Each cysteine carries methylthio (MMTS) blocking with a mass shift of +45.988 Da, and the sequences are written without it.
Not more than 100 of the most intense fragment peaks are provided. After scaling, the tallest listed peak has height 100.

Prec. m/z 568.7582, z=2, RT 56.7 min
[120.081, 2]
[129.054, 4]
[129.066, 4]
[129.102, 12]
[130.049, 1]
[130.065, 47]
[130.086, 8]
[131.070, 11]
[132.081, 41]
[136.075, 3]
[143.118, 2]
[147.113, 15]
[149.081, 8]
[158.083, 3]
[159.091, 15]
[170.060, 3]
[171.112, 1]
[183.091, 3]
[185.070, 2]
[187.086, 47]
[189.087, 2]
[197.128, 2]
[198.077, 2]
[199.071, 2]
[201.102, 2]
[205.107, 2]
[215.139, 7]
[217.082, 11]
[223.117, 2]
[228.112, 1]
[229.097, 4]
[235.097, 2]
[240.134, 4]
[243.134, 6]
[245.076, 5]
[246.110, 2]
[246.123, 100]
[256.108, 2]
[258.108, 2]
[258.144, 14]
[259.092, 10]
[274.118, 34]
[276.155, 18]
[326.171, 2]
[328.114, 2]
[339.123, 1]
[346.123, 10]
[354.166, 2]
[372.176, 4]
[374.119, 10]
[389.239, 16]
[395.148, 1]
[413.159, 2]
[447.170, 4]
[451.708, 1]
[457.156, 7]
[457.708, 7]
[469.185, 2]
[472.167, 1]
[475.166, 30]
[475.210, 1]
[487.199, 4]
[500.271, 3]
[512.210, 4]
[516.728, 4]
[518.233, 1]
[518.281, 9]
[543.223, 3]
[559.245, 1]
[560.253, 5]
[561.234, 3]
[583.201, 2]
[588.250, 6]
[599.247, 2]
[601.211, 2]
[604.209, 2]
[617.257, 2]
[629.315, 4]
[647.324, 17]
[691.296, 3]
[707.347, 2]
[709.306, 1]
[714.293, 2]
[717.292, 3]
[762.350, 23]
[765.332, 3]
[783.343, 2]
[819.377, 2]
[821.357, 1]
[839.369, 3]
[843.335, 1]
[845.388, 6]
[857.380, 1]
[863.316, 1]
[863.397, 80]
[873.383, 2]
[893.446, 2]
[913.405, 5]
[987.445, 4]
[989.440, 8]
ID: SWTDEEIEK, very high
Calculated mass: 1135.5033 Da; Error: -1.3 ppm; Bond coverage: 7 of 8; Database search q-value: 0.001; Taxon: Marchantia polymorpha; Observed mass: 1135.502 Da; Residues the ladder does not order: S1-W2
Interpreted peaks: 129.10 [y1-H2O], 130.09 [y1-NH3], 147.11 [y1], 159.09 [imm W], 189.09 [internal TD-CO], 199.07 [internal TD-H2O], 215.14 [internal EI-CO], 217.08 [internal TD], 243.13 [internal EI], 245.08 [internal DE], 246.12 [a2], 256.11 [b2-H2O], 258.14 [y2-H2O], 259.09 [internal EE], 274.12 [b2], 276.16 [y2], 328.11 [internal TDE-H2O], 346.12 [internal TDE], 354.17 [internal EEI-H2O], 372.18 [internal EEI], 374.12 [internal DEE], 389.24 [y3], 475.17 [internal TDEE], 487.20 [internal DEEI], 500.27 [y4-H2O], 516.73 [y8-NH3++], 518.28 [y4], 629.32 [y5-H2O], 647.32 [y5], 762.35 [y6], 845.39 [y7-H2O], 863.40 [y7]

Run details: Material from Marchantia polymorpha was analysed. Proteolysis was carried out with trypsin. For these measurements the instrument was Orbitrap Exploris 480 and fragmentation was done by HCD.